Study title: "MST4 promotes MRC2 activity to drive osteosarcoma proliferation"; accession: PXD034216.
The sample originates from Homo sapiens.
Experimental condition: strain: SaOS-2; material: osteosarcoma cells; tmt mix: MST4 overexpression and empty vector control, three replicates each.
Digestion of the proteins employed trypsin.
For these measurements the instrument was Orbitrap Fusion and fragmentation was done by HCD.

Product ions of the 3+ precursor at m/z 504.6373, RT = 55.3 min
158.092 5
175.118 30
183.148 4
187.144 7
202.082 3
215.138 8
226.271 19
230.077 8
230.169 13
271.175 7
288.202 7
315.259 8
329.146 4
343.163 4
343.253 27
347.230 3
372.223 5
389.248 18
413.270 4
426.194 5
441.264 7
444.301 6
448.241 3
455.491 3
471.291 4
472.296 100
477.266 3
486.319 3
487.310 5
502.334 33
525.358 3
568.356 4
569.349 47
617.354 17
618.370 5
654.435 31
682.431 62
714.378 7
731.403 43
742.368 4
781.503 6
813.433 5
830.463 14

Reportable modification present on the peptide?
Yes, the peptide carries a TMT 6/10/11-plex tag on the N-terminus.

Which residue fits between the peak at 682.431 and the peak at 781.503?
That is a gap of 99.072, so it matches valine (V) (residue mass 99.068).

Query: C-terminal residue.
R, that is, arginine.

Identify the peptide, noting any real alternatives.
{"[+229.1629]-LEPLVNDLTLR": 0.99}

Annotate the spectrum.
472.296 is b2; 682.431 is b4; 569.349 is b3; 731.403 is y6; 502.334 is y4; 654.435 is a4; 175.118 is y1; 343.253 is b1; 389.248 is y3; 617.354 is y5; 830.463 is y7; 230.169 is tag ion; 215.138 is int. LT; 230.077 is int. ND; 315.259 is a1; 271.175 is y2-NH3; 714.378 is y6-NH3; 187.144 is int. LT-CO; 288.202 is y2; 781.503 is b5; 444.301 is a2; 158.092 is y1-NH3; 372.223 is y3-NH3; 329.146 is int. VND; 202.082 is int. ND-CO

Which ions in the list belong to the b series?
b1, b2, b3, b4 and b5.